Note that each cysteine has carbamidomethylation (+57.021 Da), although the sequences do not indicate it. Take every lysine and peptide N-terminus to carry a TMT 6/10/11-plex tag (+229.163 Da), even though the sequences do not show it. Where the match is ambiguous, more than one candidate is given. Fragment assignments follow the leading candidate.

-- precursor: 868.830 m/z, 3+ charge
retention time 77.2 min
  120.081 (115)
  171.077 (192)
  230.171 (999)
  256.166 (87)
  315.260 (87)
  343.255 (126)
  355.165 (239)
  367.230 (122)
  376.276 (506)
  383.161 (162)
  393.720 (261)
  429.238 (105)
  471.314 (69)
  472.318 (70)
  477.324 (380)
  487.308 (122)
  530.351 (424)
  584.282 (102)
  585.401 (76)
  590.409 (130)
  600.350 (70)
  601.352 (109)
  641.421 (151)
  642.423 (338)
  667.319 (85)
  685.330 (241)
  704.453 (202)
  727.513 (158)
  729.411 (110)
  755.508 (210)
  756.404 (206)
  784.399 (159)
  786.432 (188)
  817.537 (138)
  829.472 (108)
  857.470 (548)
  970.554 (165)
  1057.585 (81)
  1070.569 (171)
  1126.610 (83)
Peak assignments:
y1: 376.276
y2: 477.324
y3: 590.409
y4: 704.453
y5: 817.537
b3: 487.308
b4: 601.352
b5: 729.411
b6: 786.432
b7: 857.470
b8: 970.554
b9: 1057.585
b10-H2O: 1126.610
a7: 829.472
internal-SDIL: 429.238
intact tag: 230.171
Putative peptide: SGLNQGAISSLQSSDILNLTK, 99%
PTMs: only the fixed ones | Theoretical neutral mass: 2603.4536 Da | Bonds covered: 12 of 20 | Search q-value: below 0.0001 | Source protein: E3 ubiquitin-protein ligase HECTD1 (Hectd1, Q69ZR2) | Position in protein: 1966-1986 | Order taken from the database: S1-L3, S10-I16

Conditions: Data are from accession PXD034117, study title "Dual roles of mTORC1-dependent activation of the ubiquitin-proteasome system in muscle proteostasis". Sample organism: Mus musculus. Experimental condition: material: skeletal muscle. Proteins were digested with trypsin. What were the spectra measured on? Q Exactive HF.